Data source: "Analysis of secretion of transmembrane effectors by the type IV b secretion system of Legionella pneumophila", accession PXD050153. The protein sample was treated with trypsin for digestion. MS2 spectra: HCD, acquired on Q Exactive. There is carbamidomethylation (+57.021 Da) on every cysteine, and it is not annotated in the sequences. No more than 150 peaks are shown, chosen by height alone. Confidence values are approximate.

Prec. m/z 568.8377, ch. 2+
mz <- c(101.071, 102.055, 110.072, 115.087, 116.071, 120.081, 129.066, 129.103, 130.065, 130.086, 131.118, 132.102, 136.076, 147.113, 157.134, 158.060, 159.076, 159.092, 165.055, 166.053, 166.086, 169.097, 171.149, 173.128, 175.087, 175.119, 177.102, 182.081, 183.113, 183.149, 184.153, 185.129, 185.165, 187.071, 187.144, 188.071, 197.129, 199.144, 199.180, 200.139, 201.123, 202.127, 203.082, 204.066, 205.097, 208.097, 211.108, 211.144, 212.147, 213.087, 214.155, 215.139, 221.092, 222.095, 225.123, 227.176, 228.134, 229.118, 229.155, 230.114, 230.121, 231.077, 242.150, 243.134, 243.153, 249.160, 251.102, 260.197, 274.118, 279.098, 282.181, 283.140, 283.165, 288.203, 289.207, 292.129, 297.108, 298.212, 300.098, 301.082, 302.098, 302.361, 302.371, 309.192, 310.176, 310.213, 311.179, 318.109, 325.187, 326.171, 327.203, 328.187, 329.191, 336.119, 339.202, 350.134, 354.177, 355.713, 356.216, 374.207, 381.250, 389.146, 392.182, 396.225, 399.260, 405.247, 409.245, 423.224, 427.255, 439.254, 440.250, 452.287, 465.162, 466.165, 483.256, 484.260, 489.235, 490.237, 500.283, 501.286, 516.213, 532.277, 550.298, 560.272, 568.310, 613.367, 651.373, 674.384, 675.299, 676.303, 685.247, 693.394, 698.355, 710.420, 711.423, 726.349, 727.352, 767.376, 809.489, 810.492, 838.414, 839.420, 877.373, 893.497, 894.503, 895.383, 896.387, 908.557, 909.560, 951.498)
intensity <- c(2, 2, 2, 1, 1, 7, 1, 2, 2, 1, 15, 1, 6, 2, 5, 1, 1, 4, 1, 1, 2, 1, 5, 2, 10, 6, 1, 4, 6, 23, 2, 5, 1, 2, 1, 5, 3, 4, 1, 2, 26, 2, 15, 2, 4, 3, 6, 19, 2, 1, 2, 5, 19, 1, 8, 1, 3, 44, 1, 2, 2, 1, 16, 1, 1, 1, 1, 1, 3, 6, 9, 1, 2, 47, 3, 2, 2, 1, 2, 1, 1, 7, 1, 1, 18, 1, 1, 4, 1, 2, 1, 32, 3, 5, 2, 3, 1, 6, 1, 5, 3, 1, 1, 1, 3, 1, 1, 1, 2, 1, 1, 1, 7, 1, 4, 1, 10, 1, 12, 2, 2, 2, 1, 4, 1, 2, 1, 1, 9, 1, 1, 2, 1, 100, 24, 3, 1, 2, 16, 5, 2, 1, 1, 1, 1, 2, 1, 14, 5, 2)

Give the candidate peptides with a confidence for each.
Q[Deamidated]VVVPLPDIR (0.99)

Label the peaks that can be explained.
175.119: y1
288.203: y2
500.283: y4
613.367: y5
710.420: y6
355.713: y6(2+)
809.489: y7
405.247: y7(2+)
908.557: y8
229.118: b2
328.187: b3
427.255: b4
483.256: y4-17
693.394: y6-17
211.108: b2-18
310.176: b3-18
409.245: b4-18
102.055: a1
201.123: a2
399.260: a4
171.149: int(VV-28)
183.149: int(PL-28)
197.129: int(VP)
199.144: int(VV)
211.144: int(PL)
213.087: int(PD)
298.212: int(VVV)
310.213: int(VPL)
326.171: int(LPD)
423.224: int(PLPD)
439.254: int(LPDI)
184.153: int(PL-28)+i
202.127: a2+i
212.147: int(PL)+i
230.121: b2+i
289.207: y2+i
311.179: b3-18+i
329.191: b3+i
356.216: y6(2+)+i
484.260: y4-17+i
501.286: y4+i
711.423: y6+i
810.492: y7+i
909.560: y8+i

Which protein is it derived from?
ATP-dependent zinc metalloprotease FtsH (ftsH, A0AAN5T7W4), residues 320 to 329.

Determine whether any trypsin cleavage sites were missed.
No, none.